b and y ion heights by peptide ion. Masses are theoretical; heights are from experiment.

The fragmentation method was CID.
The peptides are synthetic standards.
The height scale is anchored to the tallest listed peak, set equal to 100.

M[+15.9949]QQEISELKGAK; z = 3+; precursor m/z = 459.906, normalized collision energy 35
258.6788 30 y5^2+
275.1714 11 y3
276.1013 22 b2
323.2001 7 y6^2+
403.2664 15 y4
404.1598 7 b3
423.2582 89 y8^2+
487.7795 59 y9^2+
516.3504 19 y5
533.2025 33 b4
551.8088 100 y10^2+
580.7844 4 b10^2+
615.8381 26 y11^2+
645.3930 11 y6
646.2865 15 b5
732.4250 37 y7
733.3185 19 b6
862.3611 4 b7

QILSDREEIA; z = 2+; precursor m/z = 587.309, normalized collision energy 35
203.1390 10 y2
242.1499 12 b2
332.1816 2 y3
355.2340 10 b3
421.7220 5 b7^2+
442.2660 2 b4
461.2242 2 y4
466.7378 14 y8^2+
486.2433 35 b8^2+
523.2798 7 y9^2+
542.7853 100 b9^2+
557.2930 11 b5
617.3253 8 y5
713.3940 2 b6
732.3522 6 y6
819.3843 26 y7
842.4366 4 b7
932.4683 38 y8
971.4792 21 b8
1045.5524 2 y9

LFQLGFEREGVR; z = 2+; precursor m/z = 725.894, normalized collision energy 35
261.1598 24 b2
274.1874 3 y2
331.2088 82 y3
389.2183 58 b3
446.7354 8 y7^2+
460.2514 47 y4
475.2462 13 y8^2+
502.3024 10 b4
531.7881 15 y9^2+
559.3239 8 b5
560.7929 6 b9^2+
589.3036 3 b10^2+
595.8174 35 y10^2+
616.3525 74 y5
669.3517 32 y11^2+
706.3923 8 b6
745.3951 5 y6
835.4349 16 b7
892.4636 5 y7
949.4850 26 y8
991.5359 27 b8
1062.5691 10 y9
1120.5786 100 b9
1177.6000 10 b10
1190.6277 3 y10
1276.6685 81 b11

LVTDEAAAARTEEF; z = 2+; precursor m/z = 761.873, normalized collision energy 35
429.2344 15 b4
499.7669 10 b10^2+
525.2191 5 y4
558.2770 20 b5
605.2728 5 y11^2+
614.8120 5 b12^2+
629.3141 50 b6
655.7966 55 y12^2+
679.3333 30 b13^2+
681.3203 45 y5
700.3512 60 b7
705.3308 5 y13^2+
752.3574 90 y6
771.3883 30 b8
823.3945 100 y7
842.4254 10 b9
894.4316 95 y8
965.4687 50 y9
998.5266 15 b10
1094.5112 20 y10
1209.5382 20 y11
1228.6168 10 b12
1310.5859 45 y12

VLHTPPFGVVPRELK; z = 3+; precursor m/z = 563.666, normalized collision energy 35
213.1598 6 b2
260.1969 47 y2
321.7003 12 y5^2+
350.2187 35 b3
371.2345 9 y6^2+
420.7687 3 y7^2+
425.2345 6 b8^2+
449.2794 18 y8^2+
451.2664 35 b4
474.7687 15 b9^2+
524.3029 26 b10^2+
545.3406 6 y4
548.3191 6 b5
571.3400 6 y10^2+
619.8664 100 y11^2+
642.3933 59 y5
670.3903 76 y12^2+
715.4012 50 b13^2+
738.9197 65 y13^2+
741.4617 15 y6
771.9432 9 b14^2+
849.4617 9 b8
897.5516 9 y8
948.5302 15 b9

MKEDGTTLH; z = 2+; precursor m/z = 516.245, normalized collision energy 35
156.0768 9 y1
260.1427 18 b2
269.1608 3 y2
370.2085 5 y3
386.6772 2 y7^2+
389.1853 21 b3
438.7102 13 b8^2+
450.7247 33 y8^2+
471.2562 6 y4
504.2122 22 b4
528.2776 17 y5
643.3046 27 y6
662.2814 4 b6
763.3291 3 b7
772.3472 100 y7
876.4131 35 b8
900.4421 12 y8